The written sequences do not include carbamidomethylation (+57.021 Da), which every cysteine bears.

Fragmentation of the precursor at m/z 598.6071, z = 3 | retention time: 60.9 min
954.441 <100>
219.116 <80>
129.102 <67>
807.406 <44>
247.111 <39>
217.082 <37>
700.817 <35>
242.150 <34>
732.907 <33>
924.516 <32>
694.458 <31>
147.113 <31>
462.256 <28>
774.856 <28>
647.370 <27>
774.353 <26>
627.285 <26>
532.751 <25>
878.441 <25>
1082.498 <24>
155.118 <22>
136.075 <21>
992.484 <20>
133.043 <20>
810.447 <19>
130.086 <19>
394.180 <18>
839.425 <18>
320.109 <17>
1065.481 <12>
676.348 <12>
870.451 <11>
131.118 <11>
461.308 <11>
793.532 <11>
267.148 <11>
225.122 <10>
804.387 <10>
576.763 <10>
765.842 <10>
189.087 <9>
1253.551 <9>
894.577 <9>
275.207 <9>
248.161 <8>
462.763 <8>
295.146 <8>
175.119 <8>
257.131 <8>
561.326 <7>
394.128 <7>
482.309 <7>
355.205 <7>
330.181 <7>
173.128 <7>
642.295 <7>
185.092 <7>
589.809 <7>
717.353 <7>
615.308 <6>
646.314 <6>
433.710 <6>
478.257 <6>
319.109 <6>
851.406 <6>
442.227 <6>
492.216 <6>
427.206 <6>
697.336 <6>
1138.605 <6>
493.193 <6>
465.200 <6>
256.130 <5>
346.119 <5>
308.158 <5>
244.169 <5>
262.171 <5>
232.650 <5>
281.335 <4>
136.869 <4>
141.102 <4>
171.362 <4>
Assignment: M(+15.99)VFFTCNACGESVKK
Conf.: 0.99
Other candidates: none close
Modifications: oxidation on M1 | Chemical formula: C76H120N20O24S3 | Calculated mass: 1792.7946 Da | Matched intensity: 43% | Backbone bonds with an ion: 11 of 14 | Protein: Cell growth-regulating nucleolar protein (LYAR, Q9NX58) | Protein positions: 1-15 | Measured neutral mass: 1792.799 Da | Stretches of unproven order: M1-V2, G10-E11, S12-V13
Ions assigned: {"129.102": "y1-H2O", "130.086": "y1-NH3", "133.043": "imm C(cam)", "147.113": "y1", "219.116": "a2", "247.111": "b2", "275.207": "y2", "330.181": "b3-CH4SO", "346.119": "internal CNA", "394.180": "b3", "461.308": "y4", "576.763": "y10²⁺", "627.285": "y11²⁺", "642.295": "b5", "647.370": "y6", "700.817": "y12²⁺", "765.842": "y13-NH3²⁺", "774.353": "y13²⁺", "774.856": "y13²⁺ isotope", "807.406": "y7", "878.441": "y8", "992.484": "y9", "1253.551": "y11"}

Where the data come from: organism=Homo sapiens. Conditions of this sample: strain: HEK293T; material: cells. Peptides were produced with trypsin as the protease. Fragmentation = HCD.